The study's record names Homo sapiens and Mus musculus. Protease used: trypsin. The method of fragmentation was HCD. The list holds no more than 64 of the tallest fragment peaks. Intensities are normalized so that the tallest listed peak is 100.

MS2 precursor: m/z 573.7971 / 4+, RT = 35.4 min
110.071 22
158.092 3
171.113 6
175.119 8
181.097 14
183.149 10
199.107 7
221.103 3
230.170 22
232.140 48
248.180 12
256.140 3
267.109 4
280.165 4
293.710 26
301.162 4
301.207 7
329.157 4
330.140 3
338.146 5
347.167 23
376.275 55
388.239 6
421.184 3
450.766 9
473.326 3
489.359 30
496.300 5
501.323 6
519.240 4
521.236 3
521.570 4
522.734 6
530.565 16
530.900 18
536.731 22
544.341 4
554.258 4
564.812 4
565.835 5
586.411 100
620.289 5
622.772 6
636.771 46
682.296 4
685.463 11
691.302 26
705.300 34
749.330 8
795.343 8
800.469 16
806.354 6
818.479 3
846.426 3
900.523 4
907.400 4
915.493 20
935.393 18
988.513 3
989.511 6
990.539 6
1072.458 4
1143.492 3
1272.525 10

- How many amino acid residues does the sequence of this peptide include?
  A total of 16 residues.

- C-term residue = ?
  That is lysine (K).

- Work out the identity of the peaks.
  376.275 [y1 +K(+229.16)], 489.359 [y2 +L], 586.411 [y3 +P], 293.710 [y3++], 519.240 [b2 +(+229.16)-EC(+57.02)], 620.289 [b3 +T], 749.330 [b4 +E], 806.354 [b5 +G], 935.393 [b6 +E], 1072.458 [b7 +H], 536.731 [b7++], 1143.492 [b8 +A], 1272.525 [b9 +E], 636.771 [b9++], 705.300 [b10++ +H], 795.343 [b12-H2O++], 907.400 [a6], 171.113 [internal PT-CO], 181.097 [internal PT-H2O], 199.107 [internal PT], 267.109 [internal EH], 338.146 [internal EHA], 110.071 [imm(H)], 230.170 [intact tag]

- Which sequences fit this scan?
  (+229.16)-EC(+57.02)TEGEHAEHPTVPLK(+229.16), almost certain, 99%

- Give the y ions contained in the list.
  y1, y2 and y3.

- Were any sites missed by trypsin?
  No.

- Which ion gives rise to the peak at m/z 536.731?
  m/z 536.731 is assigned as b7++, that is, the first 7 residues (ECTEGEH), charge 2+.

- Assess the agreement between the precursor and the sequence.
  The m/z calculates to 573.7978, so the error is -1.3 ppm.